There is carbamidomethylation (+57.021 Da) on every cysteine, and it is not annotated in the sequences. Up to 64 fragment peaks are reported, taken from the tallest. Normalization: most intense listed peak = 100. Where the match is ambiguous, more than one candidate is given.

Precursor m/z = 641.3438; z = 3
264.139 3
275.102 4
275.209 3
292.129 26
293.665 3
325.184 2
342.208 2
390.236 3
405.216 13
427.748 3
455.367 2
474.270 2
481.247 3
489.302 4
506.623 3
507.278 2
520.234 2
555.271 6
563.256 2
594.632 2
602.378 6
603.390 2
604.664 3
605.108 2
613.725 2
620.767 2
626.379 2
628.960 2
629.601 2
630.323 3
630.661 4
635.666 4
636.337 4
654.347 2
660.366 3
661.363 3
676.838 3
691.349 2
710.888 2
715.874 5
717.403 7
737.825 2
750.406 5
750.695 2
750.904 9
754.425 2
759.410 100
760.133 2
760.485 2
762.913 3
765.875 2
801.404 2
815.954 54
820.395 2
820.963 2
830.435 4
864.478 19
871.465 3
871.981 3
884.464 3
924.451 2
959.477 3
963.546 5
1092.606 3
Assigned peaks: 759.410: y13 2+, 815.954: y14 2+, 292.129: b2, 864.478: y7, 405.216: b3, 750.904: y13-NH3 2+, 717.403: y6, 602.378: y5, 750.406: y13-H2O 2+, 963.546: y8, 489.302: y4, 830.435: b7, 635.666: parent-NH3 3+, 275.102: b2-NH3, 390.236: y3, 959.477: b8, 1092.606: y9, 660.366: y11 2+, 871.465: y15-NH3 2+, 275.209: y2, 264.139: a2, 654.347: internal PTLNEV, 710.888: y12 2+
Peptide candidates:
- YQIPTLNEVFDLVDKK: 0.99
Modified residues: none
Elemental formula: C89H140N20O27
Calculated mass: 1921.0197 Da
Mass error: -5.3 ppm
Bonds covered: 12 of 15
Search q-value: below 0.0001
Order not fixed by the main ion series: Y1-Q2, L6-N7

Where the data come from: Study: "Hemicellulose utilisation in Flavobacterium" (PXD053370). The sample was prepared from Flavobacterium sp. F52. Sample conditions: strain: DSM2064 (UW101); material: whole cells; medium: minimal A medium with xyloglucan. For digestion, trypsin was used. Acquired on Orbitrap Fusion.